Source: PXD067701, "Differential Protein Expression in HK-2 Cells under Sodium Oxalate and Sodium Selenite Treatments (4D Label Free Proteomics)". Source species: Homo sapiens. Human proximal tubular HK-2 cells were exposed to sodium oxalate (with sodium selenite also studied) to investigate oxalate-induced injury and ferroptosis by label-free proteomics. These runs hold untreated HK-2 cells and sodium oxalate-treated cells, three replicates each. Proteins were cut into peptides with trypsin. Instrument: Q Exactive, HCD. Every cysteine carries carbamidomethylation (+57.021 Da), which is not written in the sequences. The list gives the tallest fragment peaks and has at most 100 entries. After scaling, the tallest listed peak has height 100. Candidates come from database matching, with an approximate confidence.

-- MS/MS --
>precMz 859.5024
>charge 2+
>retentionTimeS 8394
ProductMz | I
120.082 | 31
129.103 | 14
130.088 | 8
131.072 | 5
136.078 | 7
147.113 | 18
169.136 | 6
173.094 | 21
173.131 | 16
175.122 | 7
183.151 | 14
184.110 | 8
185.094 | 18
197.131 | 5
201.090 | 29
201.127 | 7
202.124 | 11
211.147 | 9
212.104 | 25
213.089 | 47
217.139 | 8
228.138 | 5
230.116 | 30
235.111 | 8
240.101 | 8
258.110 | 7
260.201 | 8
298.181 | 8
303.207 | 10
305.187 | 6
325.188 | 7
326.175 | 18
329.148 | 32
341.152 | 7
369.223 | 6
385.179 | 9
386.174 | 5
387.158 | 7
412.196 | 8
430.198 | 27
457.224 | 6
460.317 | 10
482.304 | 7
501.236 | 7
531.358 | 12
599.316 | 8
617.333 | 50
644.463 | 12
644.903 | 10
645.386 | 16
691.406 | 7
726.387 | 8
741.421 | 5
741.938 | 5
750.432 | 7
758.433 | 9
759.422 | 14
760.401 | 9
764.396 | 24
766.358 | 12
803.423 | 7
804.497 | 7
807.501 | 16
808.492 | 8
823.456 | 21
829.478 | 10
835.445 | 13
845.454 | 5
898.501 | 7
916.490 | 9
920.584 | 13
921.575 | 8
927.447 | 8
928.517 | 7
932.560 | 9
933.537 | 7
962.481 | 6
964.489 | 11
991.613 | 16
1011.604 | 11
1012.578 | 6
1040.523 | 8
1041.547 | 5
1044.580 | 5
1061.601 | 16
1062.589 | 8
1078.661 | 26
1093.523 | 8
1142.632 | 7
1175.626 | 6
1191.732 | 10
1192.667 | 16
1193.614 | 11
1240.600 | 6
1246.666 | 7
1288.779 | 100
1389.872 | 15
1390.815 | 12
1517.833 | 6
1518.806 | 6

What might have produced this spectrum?
1) AEQTPLSALYLASLIK, almost certain

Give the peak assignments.
1288.779 is y12; 329.148 is b3; 201.090 is b2; 430.198 is b4; 1078.661 is y10; 173.094 is a2; 147.113 is y1; 991.613 is y9; 807.501 is y7; 1389.872 is y13; 129.103 is y1-H2O; 920.584 is y8; 531.358 is y5; 1191.732 is y11; 460.317 is y4; 644.903 is y12++; 130.088 is y1-NH3; 298.181 is int(PLS); 260.201 is y2; 750.432 is y14-H2O++; 136.078 is immonium Y; 482.304 is int(PLSAL)

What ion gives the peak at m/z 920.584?
The peak at m/z 920.584 is assigned to y8, which represents the last 8 residues (LYLASLIK), charge 1+.